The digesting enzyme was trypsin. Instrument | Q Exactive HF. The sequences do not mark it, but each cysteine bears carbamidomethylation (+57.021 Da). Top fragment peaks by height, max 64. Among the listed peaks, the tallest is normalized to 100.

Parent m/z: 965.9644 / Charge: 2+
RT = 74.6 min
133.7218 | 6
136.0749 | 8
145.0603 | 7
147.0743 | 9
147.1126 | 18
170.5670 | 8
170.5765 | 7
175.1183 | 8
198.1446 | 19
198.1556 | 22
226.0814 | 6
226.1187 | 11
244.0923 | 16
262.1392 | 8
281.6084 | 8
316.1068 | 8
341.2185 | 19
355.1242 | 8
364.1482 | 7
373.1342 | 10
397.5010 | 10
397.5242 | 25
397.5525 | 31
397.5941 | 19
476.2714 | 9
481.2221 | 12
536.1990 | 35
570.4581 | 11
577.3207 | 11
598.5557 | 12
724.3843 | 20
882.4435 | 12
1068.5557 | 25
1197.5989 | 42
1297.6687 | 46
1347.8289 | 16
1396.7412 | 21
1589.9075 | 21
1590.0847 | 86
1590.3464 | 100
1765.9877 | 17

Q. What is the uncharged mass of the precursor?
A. 1929.914 Da [(m/z − 1.00728) × 2].

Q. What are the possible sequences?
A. DGAEYVVESTGVFTTIDK (0.99)

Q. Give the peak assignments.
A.
* 147.1126 = y1
* 262.1392 = y2
* 476.2714 = y4
* 577.3207 = y5
* 724.3843 = y6
* 1068.5557 = y10
* 1197.5989 = y11
* 244.0923 = b3
* 373.1342 = b4
* 536.1990 = b5
* 226.0814 = b3-H2O
* 355.1242 = b4-H2O
* 145.0603 = a2
* 364.1482 = internal AEY
* 136.0749 = imm. Y